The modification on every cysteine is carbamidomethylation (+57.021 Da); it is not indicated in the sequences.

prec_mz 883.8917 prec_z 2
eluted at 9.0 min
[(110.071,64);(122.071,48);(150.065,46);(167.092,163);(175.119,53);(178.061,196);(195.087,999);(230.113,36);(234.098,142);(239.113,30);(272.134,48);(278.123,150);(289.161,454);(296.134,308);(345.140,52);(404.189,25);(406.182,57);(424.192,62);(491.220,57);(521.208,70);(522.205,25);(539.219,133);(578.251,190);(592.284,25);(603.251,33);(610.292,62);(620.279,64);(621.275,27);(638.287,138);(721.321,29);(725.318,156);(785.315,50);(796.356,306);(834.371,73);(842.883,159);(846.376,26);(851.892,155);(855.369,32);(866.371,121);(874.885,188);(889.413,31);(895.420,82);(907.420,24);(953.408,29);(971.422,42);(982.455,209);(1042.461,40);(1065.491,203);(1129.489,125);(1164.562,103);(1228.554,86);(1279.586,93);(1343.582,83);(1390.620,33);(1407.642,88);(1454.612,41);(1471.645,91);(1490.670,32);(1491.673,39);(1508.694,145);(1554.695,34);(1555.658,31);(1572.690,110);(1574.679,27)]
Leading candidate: GHTQDVM(+15.99)SVAFSSDNR
Estimated confidence: 0.99
Modifications: oxidation on M7; Molecular formula: C71H111N23O28S; Precursor error: -0.1 ppm; Matched intensity: 84%; Backbone bonds with an ion: 14 of 15; From protein: Small ribosomal subunit protein RACK1 (gpbB, P46800); Position in protein: 110-125; Species: Dictyostelium discoideum; Order not shown by the fragments: G1-H2
Peaks accounted for:
* 175.119 = y(1)
* 289.161 = y(2)
* 404.189 = y(3)
* 491.220 = y(4)
* 578.251 = y(5)
* 725.318 = y(6)
* 796.356 = y(7)
* 895.420 = y(8)
* 982.455 = y(9)
* 1129.489 = y(10)
* 1228.554 = y(11)
* 1343.582 = y(12)
* 1471.645 = y(13)
* 1572.690 = y(14)
* 195.087 = b(2)
* 296.134 = b(3)
* 424.192 = b(4)
* 539.219 = b(5)
* 638.287 = b(6)
* 785.315 = b(7)
* 971.422 = b(9)
* 1042.461 = b(10)
* 272.134 = y(2)-NH3
* 1065.491 = y(10)-CH4SO
* 1164.562 = y(11)-CH4SO
* 1279.586 = y(12)-CH4SO
* 1407.642 = y(13)-CH4SO
* 1454.612 = y(13)-NH3
* 1508.694 = y(14)-CH4SO
* 1555.658 = y(14)-NH3
* 846.376 = y(15)-H2O²⁺
* 278.123 = b(3)-H2O
* 406.182 = b(4)-H2O
* 521.208 = b(5)-H2O
* 620.279 = b(6)-H2O
* 721.321 = b(7)-CH4SO
* 907.420 = b(9)-CH4SO
* 953.408 = b(9)-H2O
* 167.092 = a(2)
* 610.292 = a(6)
* 851.892 = parent-CH4SO²⁺
* 874.885 = parent-H2O²⁺
* 230.113 = int. TQ
* 239.113 = int. HT
* 345.140 = int. TQD
* 110.071 = H immonium

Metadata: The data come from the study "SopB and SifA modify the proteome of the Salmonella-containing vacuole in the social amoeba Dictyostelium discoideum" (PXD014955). Species in the dataset: Dictyostelium discoideum and Salmonella enterica subsp. enterica serovar Typhimurium str. 14028S. Experimental condition: fraction: gel slice 7. Protease for the digest: trypsin. The fragmentation method was HCD, and the measurements were made on Q Exactive.